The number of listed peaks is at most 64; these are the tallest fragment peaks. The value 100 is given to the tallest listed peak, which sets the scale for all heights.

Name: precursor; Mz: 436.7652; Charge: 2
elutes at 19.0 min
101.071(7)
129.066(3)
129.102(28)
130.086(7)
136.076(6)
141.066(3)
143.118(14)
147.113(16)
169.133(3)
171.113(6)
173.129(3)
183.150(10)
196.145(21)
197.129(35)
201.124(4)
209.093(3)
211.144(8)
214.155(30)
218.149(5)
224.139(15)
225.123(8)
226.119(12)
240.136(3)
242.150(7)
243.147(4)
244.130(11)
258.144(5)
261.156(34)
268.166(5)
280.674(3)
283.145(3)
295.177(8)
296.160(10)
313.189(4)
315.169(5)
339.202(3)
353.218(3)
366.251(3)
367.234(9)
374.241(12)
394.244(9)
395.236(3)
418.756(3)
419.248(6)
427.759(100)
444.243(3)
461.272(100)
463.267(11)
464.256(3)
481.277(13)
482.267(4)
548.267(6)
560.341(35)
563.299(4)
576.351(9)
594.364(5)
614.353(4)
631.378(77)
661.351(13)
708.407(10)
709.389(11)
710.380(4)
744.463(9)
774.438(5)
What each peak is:
m/z 147.113: y1 +K
m/z 261.156: y2 +N
m/z 374.241: y3 +L
m/z 461.272: y4 +S
m/z 560.341: y5 +V
m/z 280.674: y5²⁺
m/z 631.378: y6 +A
m/z 744.463: y7 +L
m/z 242.150: b2 +QL
m/z 313.189: b3 +A
m/z 129.102: y1-H2O
m/z 130.086: y1-NH3
m/z 243.147: y2-H2O
m/z 244.130: y2-NH3
m/z 444.243: y4-NH3
m/z 614.353: y6-NH3
m/z 224.139: b2-H2O
m/z 225.123: b2-NH3
m/z 295.177: b3-H2O
m/z 296.160: b3-NH3
m/z 394.244: b4-H2O
m/z 481.277: b5-H2O
m/z 594.364: b6-H2O
m/z 708.407: b7-H2O
m/z 709.389: b7-NH3
m/z 101.071: a1
m/z 214.155: a2
m/z 427.759: prec-H2O²⁺
m/z 143.118: int. AV-CO
m/z 171.113: int. AV
m/z 173.129: int. SL-CO
m/z 201.124: int. SL
m/z 240.136: int. AVS-H2O
m/z 258.144: int. AVS
m/z 315.169: int. SLN
What it could be: {"QLAVSLNK": "99%"}
PTMs: none | Formula: C38H69N11O12 | Theoretical neutral mass: 871.5127 Da | Precursor error: +3.6 ppm | Intensity explained: 75% | Bond coverage: 7 of 7 | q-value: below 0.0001 | Taxon: Cellulophaga lytica | Neutral mass: 871.516 Da | Residues the ladder does not order: none

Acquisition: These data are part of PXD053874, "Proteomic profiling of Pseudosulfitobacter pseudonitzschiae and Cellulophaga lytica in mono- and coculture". The study's record names Cellulophaga lytica and Pseudosulfitobacter pseudonitzschiae. The study examines how coculture on agar affects the proteomes of the marine bacteria Pseudosulfitobacter pseudonitzschiae SW and Cellulophaga lytica PlyA2, which interact through microbial hitchhiking. Monocultures of each strain and cocultures were grown on rich marine agar, with four biological replicate plates per condition, and analysed by label-free shotgun proteomics. Recorded for this sample: material: cells from agar colonies; medium: RMAR agar (1.2% agar). Peptides were produced with trypsin as the protease. Run on Orbitrap Exploris 480, fragmented with HCD.